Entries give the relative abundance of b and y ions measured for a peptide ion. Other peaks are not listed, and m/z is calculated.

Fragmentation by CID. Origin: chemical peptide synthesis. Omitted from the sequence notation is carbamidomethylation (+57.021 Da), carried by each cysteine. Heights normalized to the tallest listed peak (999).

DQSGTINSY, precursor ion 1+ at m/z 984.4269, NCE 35
331.125	13	b3
383.156	64	y3
388.146	26	b4
489.194	179	b5
496.240	77	y4
597.288	51	y5
602.278	807	b6
654.309	218	y6
716.321	474	b7
741.341	845	y7
803.353	999	b8
869.400	64	y8

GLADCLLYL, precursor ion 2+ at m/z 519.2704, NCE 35
171.113	30	b2
242.150	90	b3
295.165	849	y2
357.177	90	b4
408.249	180	y3
630.292	230	b6
681.364	210	y5
743.376	999	b7
796.391	180	y6
867.428	40	y7
906.439	759	b8

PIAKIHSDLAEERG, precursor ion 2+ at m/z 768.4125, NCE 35
282.181	205	b3
361.183	205	y3
410.276	230	b4
488.285	77	b9^2
490.226	26	y4
507.236	102	y9^2
523.360	230	b5
523.803	51	b10^2
561.263	102	y5
563.778	51	y10^2
588.325	51	b11^2
627.826	282	y11^2
652.846	77	b12^2
660.419	179	b6
663.344	333	y12^2
674.347	333	y6
719.886	77	y13^2
730.896	333	b13^2
747.451	77	b7
789.374	77	y7
862.478	154	b8
876.406	307	y8
975.562	26	b9
1013.465	999	y9
1126.549	435	y10
1175.642	128	b11
1254.644	51	y11
1325.681	26	y12

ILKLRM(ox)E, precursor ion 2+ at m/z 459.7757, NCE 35
227.175	150	b2
295.096	30	y2
346.692	999	y5^2
355.270	40	b3
386.249	100	b6^2
403.234	569	y6^2
451.197	410	y3
468.354	70	b4
564.281	539	y4
624.456	40	b5
692.376	729	y5
805.460	60	y6

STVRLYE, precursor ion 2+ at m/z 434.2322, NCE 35
148.060	340	y1
189.087	240	b2
288.155	20	b3
311.124	330	y2
340.192	30	y5^2
360.706	200	b6^2
390.716	30	y6^2
424.208	60	y3
444.257	110	b4
557.341	370	b5
580.309	260	y4
679.377	789	y5
720.404	999	b6
780.425	10	y6

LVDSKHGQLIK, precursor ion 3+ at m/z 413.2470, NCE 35
147.113	20	y1
213.160	110	b2
328.187	20	b3
340.690	10	b6^2
348.214	50	y6^2
455.777	90	y8^2
489.772	10	b9^2
513.291	999	y9^2
546.314	30	b10^2
558.361	30	y5
562.825	210	y10^2
695.420	50	y6

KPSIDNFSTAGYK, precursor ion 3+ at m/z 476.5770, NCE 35
270.145	83	y5^2
313.661	208	y6^2
328.174	83	b6^2
367.198	166	y3
401.708	833	b7^2
438.235	208	y4
444.217	83	y8^2
445.224	291	b8^2
495.748	42	b9^2
531.267	125	b10^2
539.282	375	y5
541.298	42	b5
601.788	42	y11^2
626.314	999	y6
641.309	83	b12^2
655.341	250	b6
802.409	125	b7

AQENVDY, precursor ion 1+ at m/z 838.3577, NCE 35
297.108	40	y2
329.146	40	b3
396.177	50	y3
443.188	80	b4
510.219	50	y4
542.257	999	b5
639.262	120	y5
657.284	569	b6

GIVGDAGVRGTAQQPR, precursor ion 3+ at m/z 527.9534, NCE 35
171.113	60	b2
270.181	60	b3
272.172	20	y2
327.203	10	b4
400.230	10	y3
413.233	30	b9^2
442.230	20	b5
457.252	30	y8^2
492.267	20	b11^2
506.786	20	y9^2
513.267	40	b6
535.297	70	y10^2
570.815	70	y11^2
591.815	10	b13^2
599.326	20	y5
628.329	80	y12^2
655.844	20	b14^2
656.839	509	y13^2
669.357	10	b8
706.374	999	y14^2
757.395	20	y7

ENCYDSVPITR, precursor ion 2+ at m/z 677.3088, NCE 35
276.167	20	y2
389.251	10	y3
404.123	20	b3
486.303	999	y4
555.766	50	y9^2
567.187	20	b4
585.372	60	y5
672.404	50	y6
769.246	20	b6
787.431	130	y7
868.314	130	b7
950.494	70	y8
1110.525	30	y9

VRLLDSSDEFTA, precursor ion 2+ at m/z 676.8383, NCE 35
256.177	10	b2
338.171	30	y3
369.261	20	b3
467.214	30	y4
482.345	60	b4
508.256	30	b9^2
582.241	180	y5
597.372	70	b5
627.304	90	y11^2
632.314	999	b11^2
669.273	20	y6
684.404	30	b6
756.305	30	y7
771.436	40	b7
871.332	40	y8
886.463	60	b8
1015.505	160	b9
1097.500	20	y10
1162.574	340	b10

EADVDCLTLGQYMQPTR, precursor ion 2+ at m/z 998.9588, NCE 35
373.219	480	y3
415.182	10	b4
501.278	280	y4
530.209	40	b5
632.318	220	y5
690.240	30	b6
734.358	30	y12^2
791.871	20	y13^2
795.382	380	y6
803.324	130	b7
841.405	30	y14^2
898.919	20	y15^2
904.372	90	b8
923.440	190	y7
934.438	30	y16^2
980.462	999	y8
1017.456	140	b9
1074.477	60	b10
1093.546	270	y9
1194.594	350	y10
1202.536	130	b11
1307.678	70	y11
1365.599	110	b12
1467.708	80	y12
1496.640	170	b13
1582.735	110	y13
1624.698	390	b14
1822.799	30	b16